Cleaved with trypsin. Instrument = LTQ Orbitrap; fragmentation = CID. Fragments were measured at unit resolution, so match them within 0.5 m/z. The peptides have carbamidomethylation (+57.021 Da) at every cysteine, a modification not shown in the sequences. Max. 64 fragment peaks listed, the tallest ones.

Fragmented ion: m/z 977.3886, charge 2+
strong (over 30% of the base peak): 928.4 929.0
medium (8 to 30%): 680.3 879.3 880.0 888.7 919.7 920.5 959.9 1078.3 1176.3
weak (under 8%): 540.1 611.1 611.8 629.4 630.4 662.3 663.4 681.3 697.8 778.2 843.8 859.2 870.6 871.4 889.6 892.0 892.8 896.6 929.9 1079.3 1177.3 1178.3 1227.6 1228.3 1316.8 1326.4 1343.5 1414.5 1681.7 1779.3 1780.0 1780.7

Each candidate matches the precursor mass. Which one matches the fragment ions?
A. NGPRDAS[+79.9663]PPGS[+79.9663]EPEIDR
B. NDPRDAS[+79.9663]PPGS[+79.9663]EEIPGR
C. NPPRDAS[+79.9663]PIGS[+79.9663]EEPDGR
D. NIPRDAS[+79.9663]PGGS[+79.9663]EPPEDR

The answer is A, NGPRDAS[+79.9663]PPGS[+79.9663]EPEIDR. b and y ions with a match: 13 for A, 2 for B, 3 for C and 2 for D.

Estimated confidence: firm
Assigned peaks: 629.4 [y5], 630.4 [y5 M+1], 680.3 [b7-H3PO4], 681.3 [b7-H3PO4 M+1], 778.2 [b7], 871.4 [y16-H3PO4^2], 892.0 [y15^2], 928.4 [precursor-H3PO4^2], 1078.3 [y10-H3PO4], 1176.3 [y10], 1177.3 [y10 M+1], 1227.6 [b12-H3PO4], 1326.4 [y11-NH3], 1414.5 [y12], 1681.7 [b16-H3PO4]